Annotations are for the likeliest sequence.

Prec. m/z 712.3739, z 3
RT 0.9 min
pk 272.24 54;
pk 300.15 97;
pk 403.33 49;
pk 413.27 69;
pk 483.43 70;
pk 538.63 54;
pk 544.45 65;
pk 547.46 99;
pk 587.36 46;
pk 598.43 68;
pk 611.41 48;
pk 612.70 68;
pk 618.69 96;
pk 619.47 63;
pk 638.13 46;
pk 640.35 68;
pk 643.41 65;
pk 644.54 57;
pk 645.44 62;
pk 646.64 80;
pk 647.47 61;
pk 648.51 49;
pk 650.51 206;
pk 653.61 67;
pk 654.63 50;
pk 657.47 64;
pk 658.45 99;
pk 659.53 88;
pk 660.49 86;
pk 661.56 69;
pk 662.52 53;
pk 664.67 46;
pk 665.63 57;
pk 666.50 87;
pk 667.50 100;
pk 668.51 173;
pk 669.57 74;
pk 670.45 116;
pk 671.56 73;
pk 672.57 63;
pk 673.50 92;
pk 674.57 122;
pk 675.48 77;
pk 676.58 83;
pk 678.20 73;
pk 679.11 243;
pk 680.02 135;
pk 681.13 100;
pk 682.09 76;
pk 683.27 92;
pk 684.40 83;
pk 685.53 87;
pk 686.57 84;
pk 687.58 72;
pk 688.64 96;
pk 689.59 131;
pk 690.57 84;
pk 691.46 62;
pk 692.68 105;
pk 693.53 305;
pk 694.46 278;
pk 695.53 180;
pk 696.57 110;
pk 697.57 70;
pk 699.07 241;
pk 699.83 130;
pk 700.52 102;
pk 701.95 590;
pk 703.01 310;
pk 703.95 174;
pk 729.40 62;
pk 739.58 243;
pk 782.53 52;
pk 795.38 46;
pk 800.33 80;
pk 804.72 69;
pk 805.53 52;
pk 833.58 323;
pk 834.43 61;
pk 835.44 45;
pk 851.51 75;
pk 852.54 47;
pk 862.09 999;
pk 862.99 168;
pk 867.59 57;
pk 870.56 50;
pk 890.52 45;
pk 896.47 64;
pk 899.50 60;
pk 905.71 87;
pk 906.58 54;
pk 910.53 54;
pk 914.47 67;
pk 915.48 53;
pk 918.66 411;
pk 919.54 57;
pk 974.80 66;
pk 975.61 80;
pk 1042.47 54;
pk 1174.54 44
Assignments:
- y6, 611.41
- y10++, 547.46
- y11++ +E(+14.02), 618.69
- y12++ +V, 668.51
- y16++, 833.58
- y17++ +G, 862.09
- y18++ +L, 918.66
- y19+++ +I, 650.51
- y20+++ +E, 693.53
- b3 +GEI, 300.15
- b4 +L, 413.27
- b7 +GGM, 658.45
- b8 +A, 729.40
- b9 +A, 800.33
- b10 +V, 899.50
- b11 +E(+14.02), 1042.47
- b14++ +QPE, 699.07
- b7-H2O, 640.35
- a3, 272.24
- y7 or y14++, 739.58
First choice: GEILGGMAAVE(+14.02)QPEKPAAQPK
Certainty: fairly confident
Molecular formula: C93H155N25O30S; Theoretical neutral mass: 2134.1092 Da; Precursor mass error: -4.4 ppm

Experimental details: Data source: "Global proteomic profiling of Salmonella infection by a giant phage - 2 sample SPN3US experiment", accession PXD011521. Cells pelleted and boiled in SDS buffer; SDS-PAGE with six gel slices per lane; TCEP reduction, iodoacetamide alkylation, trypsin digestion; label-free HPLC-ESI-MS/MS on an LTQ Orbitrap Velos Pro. Enzyme used for proteolysis: trypsin. Spectra from LTQ Orbitrap Velos. Low-resolution MS/MS; allow 0.5 m/z on fragment masses.